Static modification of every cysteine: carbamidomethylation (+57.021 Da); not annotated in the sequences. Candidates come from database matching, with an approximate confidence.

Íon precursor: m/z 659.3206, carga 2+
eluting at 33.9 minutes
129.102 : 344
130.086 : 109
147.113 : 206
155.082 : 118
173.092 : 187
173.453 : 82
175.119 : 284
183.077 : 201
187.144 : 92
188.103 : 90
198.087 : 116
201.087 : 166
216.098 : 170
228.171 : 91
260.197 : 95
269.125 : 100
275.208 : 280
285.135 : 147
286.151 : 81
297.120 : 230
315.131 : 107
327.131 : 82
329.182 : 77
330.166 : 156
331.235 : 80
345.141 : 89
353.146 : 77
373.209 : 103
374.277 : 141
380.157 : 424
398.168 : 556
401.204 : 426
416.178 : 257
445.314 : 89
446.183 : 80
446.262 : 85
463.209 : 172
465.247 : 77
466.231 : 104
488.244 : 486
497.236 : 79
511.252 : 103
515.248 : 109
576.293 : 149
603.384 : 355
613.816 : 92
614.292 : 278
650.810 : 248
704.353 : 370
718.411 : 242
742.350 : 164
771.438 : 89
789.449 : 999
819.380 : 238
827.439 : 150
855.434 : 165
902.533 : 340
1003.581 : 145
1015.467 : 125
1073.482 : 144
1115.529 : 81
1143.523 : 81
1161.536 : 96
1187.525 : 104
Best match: LNDRDQLCQR [very strong]
PTMs: only the fixed ones; Formula: C51H88N20O19S; Calculated mass: 1316.6255 Da; Mass error: +0.8 ppm; Share of listed intensity explained: 29%; Backbone bonds with an ion: 7 of 9; Protein's organism: Fusobacterium nucleatum; Precursor neutral mass: 1316.627 Da; Order not fixed by the main ion series: L1-D3
Fragment assignments:
175.119  y1
286.151  y2-NH3
446.183  y3-NH3
463.209  y3
488.244  y7^2+
576.293  y4
614.292  b5
650.810  p-NH3^2+
704.353  y5
742.350  b6
819.380  y6
827.439  a7
855.434  b7
1015.467  b8
1073.482  y8-NH3
1115.529  a9
1143.523  b9
1187.525  y9-NH3
Another precursor seems to contribute: EANTIADGTAVKK [z=2] - y1 147.113, b2 201.087, y2 275.208, b3 315.131, y3 374.277, b4 416.178, y4 445.314, y6 603.384, y7 718.411, y8 789.449, y9 902.533, y10 1003.581

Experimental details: Organism: Fusobacterium nucleatum subsp. nucleatum ATCC 23726. Recorded for this sample: strain: ATCC 23726; material: cells; genome: NZ_CP028109.1. Cleavage enzyme: trypsin. Run on Orbitrap Fusion, fragmented with HCD.